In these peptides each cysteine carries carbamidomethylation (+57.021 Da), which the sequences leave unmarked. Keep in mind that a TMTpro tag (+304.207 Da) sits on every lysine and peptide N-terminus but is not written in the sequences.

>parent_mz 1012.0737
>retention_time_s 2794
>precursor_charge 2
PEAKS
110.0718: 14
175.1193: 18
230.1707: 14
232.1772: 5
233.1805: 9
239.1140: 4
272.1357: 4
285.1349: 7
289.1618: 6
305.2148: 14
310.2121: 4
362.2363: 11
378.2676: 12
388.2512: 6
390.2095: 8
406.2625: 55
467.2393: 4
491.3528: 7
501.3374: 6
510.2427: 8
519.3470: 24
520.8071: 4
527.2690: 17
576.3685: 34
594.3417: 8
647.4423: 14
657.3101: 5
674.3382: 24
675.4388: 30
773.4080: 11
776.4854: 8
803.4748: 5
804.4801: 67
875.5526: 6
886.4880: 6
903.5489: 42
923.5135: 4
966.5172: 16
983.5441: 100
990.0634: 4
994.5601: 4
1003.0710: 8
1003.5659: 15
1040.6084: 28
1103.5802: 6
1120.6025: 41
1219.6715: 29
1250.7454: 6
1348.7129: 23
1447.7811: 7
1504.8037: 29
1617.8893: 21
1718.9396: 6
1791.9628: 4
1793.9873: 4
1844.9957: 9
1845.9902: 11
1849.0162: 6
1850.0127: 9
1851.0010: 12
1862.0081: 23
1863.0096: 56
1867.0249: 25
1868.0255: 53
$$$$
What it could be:
#1 TLGVEVHPLVFHTNR: 99%
Monoisotopic mass: 2022.1335 Da | Matched intensity: 76% | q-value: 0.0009 | Protein: GTP-binding nuclear protein Ran (RAN, P62826) | Residues: 42-56 | Species: Homo sapiens | Observed mass: 2022.133 Da | Specificity: one end was not made by the enzyme | Order not fixed by the main ion series: none
Peak labels:
mz,ion
110.0718,immonium H
175.1193,y1
239.1140,int HT
272.1357,y2-NH3
285.1349,int FH
289.1618,y2
305.2148,intact tag
310.2121,int PLV
378.2676,a1
390.2095,y3
406.2625,b1
491.3528,a2
501.3374,b2-H2O
510.2427,y4-NH3
519.3470,b2
520.8071,b7++
527.2690,y4
576.3685,b3
594.3417,int PLVFH
647.4423,a4
657.3101,y5-NH3
674.3382,y5
675.4388,b4
773.4080,y6
776.4854,a5
804.4801,b5
875.5526,a6
886.4880,y7
903.5489,b6
966.5172,y8-NH3
983.5441,y8
1003.0710,prec-H2O++
1003.5659,prec-NH3++
1040.6084,b7
1103.5802,y9-NH3
1120.6025,y9
1219.6715,y10
1250.7454,b9
1348.7129,y11
1447.7811,y12
1504.8037,y13
1617.8893,y14
1849.0162,b14
1850.0127,b14 M+1
1851.0010,b14 M+2

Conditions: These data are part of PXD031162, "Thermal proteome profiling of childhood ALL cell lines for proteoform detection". The origin of the sample is Homo sapiens. Conditions of this sample: material: cells; health: childhood B cell precursor acute lymphoblastic leukemia; extract: soluble protein after heat treatment; fraction: 55. enzyme=trypsin. Spectra from Q Exactive HF, fragmentation method HCD.